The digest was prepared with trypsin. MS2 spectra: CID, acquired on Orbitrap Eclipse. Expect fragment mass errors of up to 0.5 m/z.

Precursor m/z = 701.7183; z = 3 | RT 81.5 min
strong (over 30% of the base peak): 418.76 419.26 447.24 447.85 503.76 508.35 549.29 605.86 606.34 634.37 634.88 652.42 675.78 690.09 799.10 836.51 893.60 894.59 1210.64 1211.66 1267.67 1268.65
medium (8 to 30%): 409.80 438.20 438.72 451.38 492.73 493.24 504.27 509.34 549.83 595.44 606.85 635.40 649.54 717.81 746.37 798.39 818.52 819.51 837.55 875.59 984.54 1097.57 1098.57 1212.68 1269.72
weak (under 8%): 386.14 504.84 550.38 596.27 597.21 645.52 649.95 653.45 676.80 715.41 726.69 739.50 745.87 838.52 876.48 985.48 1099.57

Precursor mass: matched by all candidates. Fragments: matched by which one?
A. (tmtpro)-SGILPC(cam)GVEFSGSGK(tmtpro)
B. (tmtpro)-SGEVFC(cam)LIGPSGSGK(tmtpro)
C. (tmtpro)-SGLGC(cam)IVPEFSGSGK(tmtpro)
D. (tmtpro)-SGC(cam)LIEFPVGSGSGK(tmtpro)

Candidate B, (tmtpro)-SGEVFC(cam)LIGPSGSGK(tmtpro).

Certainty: almost certain
Matched peaks: y6^2+ = 418.76, y7-NH3^2+ or y7-H2O^2+ = 438.72, y7^2+ = 447.24, y1 = 451.38, b6^2+ = 492.73, y8^2+ = 503.76, y2 = 508.35, y2 isotope = 509.34, b7^2+ = 549.29, y3 = 595.44, y3 isotope = 596.27, b8^2+ = 605.86, b9^2+ = 634.37, y4 = 652.42, y4 isotope = 653.45, b11^2+ = 726.69, y5 = 739.50, b12-H2O^2+ = 745.87, b13^2+ = 798.39, y6-H2O = 818.52, y6 = 836.51, y6 isotope = 837.55, y7 = 893.60, y7 isotope = 894.59, b6 = 984.54, b7 = 1097.57, b8 = 1210.64, b9 = 1267.67